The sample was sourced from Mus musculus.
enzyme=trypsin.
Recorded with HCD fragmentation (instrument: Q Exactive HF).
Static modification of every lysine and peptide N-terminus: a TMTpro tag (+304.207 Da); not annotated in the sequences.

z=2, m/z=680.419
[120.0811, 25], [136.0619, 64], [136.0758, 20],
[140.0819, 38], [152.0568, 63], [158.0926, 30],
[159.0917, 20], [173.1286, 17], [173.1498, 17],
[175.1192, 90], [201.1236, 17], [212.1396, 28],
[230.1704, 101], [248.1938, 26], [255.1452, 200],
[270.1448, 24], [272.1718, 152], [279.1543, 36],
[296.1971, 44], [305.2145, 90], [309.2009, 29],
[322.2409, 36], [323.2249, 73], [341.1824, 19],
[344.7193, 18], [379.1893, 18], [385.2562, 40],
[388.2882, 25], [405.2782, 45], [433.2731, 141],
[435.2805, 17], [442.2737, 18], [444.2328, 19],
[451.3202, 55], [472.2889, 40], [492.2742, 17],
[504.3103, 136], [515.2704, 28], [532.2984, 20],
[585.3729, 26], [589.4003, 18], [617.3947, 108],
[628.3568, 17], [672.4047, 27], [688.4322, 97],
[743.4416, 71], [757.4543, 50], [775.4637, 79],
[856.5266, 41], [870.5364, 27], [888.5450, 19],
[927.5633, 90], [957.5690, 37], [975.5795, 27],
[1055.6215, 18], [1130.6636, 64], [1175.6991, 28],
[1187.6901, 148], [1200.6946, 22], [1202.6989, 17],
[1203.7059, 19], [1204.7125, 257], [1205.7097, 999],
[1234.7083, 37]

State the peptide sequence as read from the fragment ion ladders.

Precursor m/z = 680.419, charge = 2+, neutral mass = 1358.823 Da.

y series | from C-terminus | start H2O + H+ (19.018):
y1 175.1192: +156.1014 = R
y2 272.1718: +97.0526 = P
y3 385.2562: +113.0844 = L/I
y4 472.2889: +87.0327 = S
y5 585.3729: +113.0840 = L/I
y6 672.4047: +87.0318 = S
y7 743.4416: +71.0369 = A
y8 856.5266: +113.0850 = L/I
y9 927.5633: +71.0367 = A
From the last y ion to the whole peptide (MH+): 432.27 = Q with the terminal +304.21

b series, read from the N-terminus, beginning at a proton (1.007):
b1 433.2731: +432.2658 = Q with the terminal +304.21
b2 504.3103: +71.0372 = A
b3 617.3947: +113.0844 = L/I
b4 688.4322: +71.0375 = A
b5 775.4637: +87.0315 = S
b6 888.5450: +113.0813 = L/I
b7 975.5795: +87.0345 = S
Between the last b ion and the whole peptide (MH+ - H2O): 366.24 = unidentified residues

The peptide QALASISLPR is the match, with a theoretical mass of 1358.821 Da. The mass differences alone cannot distinguish L from I.

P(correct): 99%
What each peak is: y2-NH3 = 255.1452, y2 = 272.1718, b1 = 433.2731, b2 = 504.3103, b3 = 617.3947, b4 = 688.4322, y9 = 927.5633, tag ion = 305.2145, y1 = 175.1192, b5 = 775.4637, y7 = 743.4416, b5-H2O = 757.4543, a1 = 405.2782, y8 = 856.5266, y4 = 472.2889, y3 = 385.2562, b7-H2O = 957.5690, y1-NH3 = 158.0926, b7 = 975.5795, y6 = 672.4047, b6-H2O = 870.5364, y5 = 585.3729, b6 = 888.5450, a3 = 589.4003